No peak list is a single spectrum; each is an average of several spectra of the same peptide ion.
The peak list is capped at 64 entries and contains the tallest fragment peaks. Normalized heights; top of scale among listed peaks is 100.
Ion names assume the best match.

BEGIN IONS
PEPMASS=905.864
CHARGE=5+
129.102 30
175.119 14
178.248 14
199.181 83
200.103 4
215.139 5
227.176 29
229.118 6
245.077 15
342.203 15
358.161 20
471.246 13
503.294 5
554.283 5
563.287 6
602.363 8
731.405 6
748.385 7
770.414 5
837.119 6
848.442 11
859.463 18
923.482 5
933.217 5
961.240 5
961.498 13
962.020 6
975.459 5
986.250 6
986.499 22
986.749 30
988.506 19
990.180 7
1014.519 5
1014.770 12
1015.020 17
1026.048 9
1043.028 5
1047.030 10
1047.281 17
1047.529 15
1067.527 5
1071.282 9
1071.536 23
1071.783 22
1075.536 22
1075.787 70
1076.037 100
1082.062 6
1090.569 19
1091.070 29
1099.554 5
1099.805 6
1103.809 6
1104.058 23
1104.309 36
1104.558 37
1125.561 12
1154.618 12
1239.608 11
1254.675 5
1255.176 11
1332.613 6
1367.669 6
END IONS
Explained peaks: 175.119 y1 +R; 503.294 y4 +NTL; 602.363 y5 +V; 731.405 y6 +E; 859.463 y7 +Q; 988.506 y8 +E; 1125.561 y9 +H; 563.287 y9^2+; 1239.608 y10 +N; 1367.669 y11 +Q; 748.385 y12^2+ +K; 848.442 y14^2+ +SL; 1026.048 y17^2+ +ELL; 1090.569 y18^2+ +E; 1154.618 y19^2+ +K; 1254.675 y21^2+ +SL; 923.482 y23^3+ +ME; 227.176 b2 +IL; 342.203 b3 +D; 471.246 b4 +E; 554.283 y9-H2O^2+; 1082.062 y18-NH3^2+; 199.181 a2; 358.161 int(LDE); 1091.070 y18^2+ iso1; 1255.176 y21^2+ iso1
Best candidate: ILDELTLC(cam)RSDLEAQMESLKEELLSLKQNHEQEVNTLR
Confidence: 0.99
Mods: carbamidomethylation on C8
Monoisotopic mass: 4524.2840 Da
Explained intensity: 37%
Bonds covered: 19 of 37
Organism: Homo sapiens
Stretches of unproven order: L5-Q15, M16-E17, S18-L19, E22-L24, S25-L26, N35-L37

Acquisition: The sample derives from Homo sapiens. Fragmentation used: HCD.